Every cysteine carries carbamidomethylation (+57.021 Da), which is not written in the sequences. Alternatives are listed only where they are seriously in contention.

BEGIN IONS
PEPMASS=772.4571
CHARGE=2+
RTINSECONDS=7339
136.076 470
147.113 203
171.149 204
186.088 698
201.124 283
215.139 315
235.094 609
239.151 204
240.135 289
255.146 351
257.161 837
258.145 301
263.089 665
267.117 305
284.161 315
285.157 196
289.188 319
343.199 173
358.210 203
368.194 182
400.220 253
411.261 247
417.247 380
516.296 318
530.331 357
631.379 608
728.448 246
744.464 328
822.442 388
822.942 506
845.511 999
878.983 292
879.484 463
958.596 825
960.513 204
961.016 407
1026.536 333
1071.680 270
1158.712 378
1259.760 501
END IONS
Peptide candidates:
#1 GAGVTSLITLTLQAAK: high
Error: +1.0 ppm
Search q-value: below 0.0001
Protein's organism: Fusobacterium nucleatum
Precursor neutral mass: 1542.900 Da
Order not shown by the fragments: G1-G3
Labelled peaks:
mz,ion
147.11,y(1)
186.09,b(3)
201.12,y(2)-17
215.14,int IT
240.14,int GVT-18
257.16,a(4)
258.15,int GVT
285.16,b(4)
289.19,y(3)
343.20,int TLQ
368.19,b(5)-18
400.22,y(4)-17
417.25,y(4)
530.33,y(5)
631.38,y(6)
744.46,y(7)
845.51,y(8)
958.60,y(9)
1071.68,y(10)
1158.71,y(11)
1259.76,y(12)

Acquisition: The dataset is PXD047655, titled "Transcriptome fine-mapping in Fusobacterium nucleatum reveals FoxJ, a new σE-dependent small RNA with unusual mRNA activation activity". The sample analysed here came from Fusobacterium nucleatum subsp. nucleatum ATCC 23726. Sample conditions: strain: ATCC 23726; material: cells; genome: NZ_CP028109.1. Protease: trypsin. Instrument used: Orbitrap Fusion. Fragmentation used: HCD.